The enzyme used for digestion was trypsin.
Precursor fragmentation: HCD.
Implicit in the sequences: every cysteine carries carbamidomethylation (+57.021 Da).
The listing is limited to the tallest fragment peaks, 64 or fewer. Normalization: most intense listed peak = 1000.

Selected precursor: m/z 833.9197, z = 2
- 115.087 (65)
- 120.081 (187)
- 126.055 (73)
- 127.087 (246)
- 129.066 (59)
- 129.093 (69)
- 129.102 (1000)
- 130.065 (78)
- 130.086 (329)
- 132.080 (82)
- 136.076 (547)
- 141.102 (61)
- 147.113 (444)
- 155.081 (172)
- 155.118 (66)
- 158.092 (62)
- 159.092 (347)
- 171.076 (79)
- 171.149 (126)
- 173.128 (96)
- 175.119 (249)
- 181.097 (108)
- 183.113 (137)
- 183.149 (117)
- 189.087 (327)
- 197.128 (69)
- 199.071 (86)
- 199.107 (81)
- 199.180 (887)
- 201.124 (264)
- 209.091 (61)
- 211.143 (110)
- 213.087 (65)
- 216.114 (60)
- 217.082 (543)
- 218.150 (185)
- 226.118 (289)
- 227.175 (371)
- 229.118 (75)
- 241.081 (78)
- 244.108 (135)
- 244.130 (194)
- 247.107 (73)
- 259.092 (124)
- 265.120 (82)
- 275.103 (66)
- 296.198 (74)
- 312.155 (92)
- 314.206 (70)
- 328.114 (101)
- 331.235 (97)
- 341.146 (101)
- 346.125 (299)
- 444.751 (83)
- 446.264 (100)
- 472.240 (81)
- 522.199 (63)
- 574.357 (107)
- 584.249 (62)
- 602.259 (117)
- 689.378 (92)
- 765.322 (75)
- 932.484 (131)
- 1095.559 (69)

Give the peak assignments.
y1 +K = 147.113; y2 +A = 218.150; y3 +L = 331.235; y4 +D = 446.264; y5 +K = 574.357; y6 +D = 689.378; y8 +GW = 932.484; y9 +Y = 1095.559; b2 +IL = 227.175; b3 +S = 314.206; y1-H2O = 129.102; y1-NH3 = 130.086; y2-NH3 = 201.124; b3-H2O = 296.198; a2 = 199.180; int(SEE-H2O) = 328.114; int(SEE) = 346.125; int(DKDL) = 472.240; int(YGWD) = 522.199; Imm-Y = 136.076; Imm-W = 159.092

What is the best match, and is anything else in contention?
1. ILSEEYGWDKDLAK (secure, 99%)

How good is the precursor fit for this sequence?
The calculated m/z is 833.9198, so the error is -0.1 ppm.

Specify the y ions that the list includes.
y1, y2, y3, y4, y5, y6, y8 and y9.